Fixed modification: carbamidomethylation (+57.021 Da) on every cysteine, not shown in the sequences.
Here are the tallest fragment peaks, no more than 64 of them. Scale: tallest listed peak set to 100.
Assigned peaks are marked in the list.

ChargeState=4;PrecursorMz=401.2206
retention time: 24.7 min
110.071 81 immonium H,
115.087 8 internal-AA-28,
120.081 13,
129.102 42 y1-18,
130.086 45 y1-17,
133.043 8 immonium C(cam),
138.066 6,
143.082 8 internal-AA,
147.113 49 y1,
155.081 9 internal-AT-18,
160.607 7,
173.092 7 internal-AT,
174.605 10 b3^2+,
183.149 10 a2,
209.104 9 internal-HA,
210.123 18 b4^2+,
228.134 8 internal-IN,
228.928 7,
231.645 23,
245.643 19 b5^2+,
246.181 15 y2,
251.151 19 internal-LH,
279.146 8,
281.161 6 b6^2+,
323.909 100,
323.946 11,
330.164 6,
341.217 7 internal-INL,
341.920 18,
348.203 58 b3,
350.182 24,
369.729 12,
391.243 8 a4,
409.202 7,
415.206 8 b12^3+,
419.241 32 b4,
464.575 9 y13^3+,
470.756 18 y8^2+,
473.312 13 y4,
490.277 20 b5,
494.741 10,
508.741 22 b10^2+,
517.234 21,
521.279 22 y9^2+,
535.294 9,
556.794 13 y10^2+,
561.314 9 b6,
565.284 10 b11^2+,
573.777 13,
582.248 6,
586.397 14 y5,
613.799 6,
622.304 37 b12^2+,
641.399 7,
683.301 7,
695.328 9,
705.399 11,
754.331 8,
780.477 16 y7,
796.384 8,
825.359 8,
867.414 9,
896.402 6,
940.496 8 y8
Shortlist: {"PLHAAATCGHINLVK": "very strong, 99%"}
Calculated mass: 1600.8508 Da | Mass error: +1.6 ppm | Share of listed intensity explained: 64%

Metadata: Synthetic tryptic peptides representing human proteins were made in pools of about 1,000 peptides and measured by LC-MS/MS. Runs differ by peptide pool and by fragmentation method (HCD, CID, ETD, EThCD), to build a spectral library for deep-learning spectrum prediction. Experimental condition: run type: standard; material: synthetic tryptic peptide pool. Data were collected with HCD fragmentation on Orbitrap Fusion ETD. These are synthetic peptides, not a digest.